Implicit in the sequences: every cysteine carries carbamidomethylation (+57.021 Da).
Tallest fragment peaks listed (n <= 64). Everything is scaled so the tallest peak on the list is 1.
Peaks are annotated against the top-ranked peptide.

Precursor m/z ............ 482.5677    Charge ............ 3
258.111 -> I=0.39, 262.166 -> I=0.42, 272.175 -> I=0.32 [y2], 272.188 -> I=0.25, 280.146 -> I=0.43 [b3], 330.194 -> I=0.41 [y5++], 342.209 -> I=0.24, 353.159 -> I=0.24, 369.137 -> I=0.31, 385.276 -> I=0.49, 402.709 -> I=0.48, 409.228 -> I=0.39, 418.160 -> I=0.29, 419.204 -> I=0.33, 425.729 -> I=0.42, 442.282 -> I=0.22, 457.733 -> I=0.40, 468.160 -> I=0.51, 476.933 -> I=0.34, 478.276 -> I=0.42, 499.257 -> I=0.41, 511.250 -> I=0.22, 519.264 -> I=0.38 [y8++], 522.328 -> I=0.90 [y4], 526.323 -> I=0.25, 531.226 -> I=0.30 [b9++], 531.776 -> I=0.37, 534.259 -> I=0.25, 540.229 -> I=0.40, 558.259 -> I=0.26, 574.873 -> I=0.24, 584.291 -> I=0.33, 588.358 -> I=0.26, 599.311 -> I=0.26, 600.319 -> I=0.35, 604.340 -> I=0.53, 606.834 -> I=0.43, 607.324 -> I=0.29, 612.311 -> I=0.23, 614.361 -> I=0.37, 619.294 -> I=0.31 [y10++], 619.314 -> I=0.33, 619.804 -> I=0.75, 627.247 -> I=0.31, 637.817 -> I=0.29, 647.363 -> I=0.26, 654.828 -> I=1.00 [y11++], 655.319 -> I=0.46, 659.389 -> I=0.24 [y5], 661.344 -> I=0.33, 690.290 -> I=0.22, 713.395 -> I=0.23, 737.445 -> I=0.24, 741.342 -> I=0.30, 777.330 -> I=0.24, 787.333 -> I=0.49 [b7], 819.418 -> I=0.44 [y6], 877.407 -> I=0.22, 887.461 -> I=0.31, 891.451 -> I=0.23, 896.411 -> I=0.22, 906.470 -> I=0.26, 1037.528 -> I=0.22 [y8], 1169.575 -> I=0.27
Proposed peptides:
  HAAEFACHHIPR (secure, 99%)
Chemical formula: C63H92N22O16S
Calculated mass: 1444.6782 Da
Mass error: +2.1 ppm
Explained intensity: 24%
Protein: Probable protein phosphatase 2C 22 (At2g25620, Q9SLA1)
Order not fixed by the main ion series: F5-A6, P11-R12

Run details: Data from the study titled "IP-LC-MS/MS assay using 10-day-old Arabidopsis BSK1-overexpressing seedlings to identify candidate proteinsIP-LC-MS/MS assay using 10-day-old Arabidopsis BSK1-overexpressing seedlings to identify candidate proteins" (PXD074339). Organism of origin: Arabidopsis thaliana. Experimental condition: material: seedlings; time: 10 days; extract: anti-GFP immunoprecipitation. The protein sample was treated with trypsin for digestion. Peptides were fragmented with CID and the spectra were recorded on timsTOF Pro.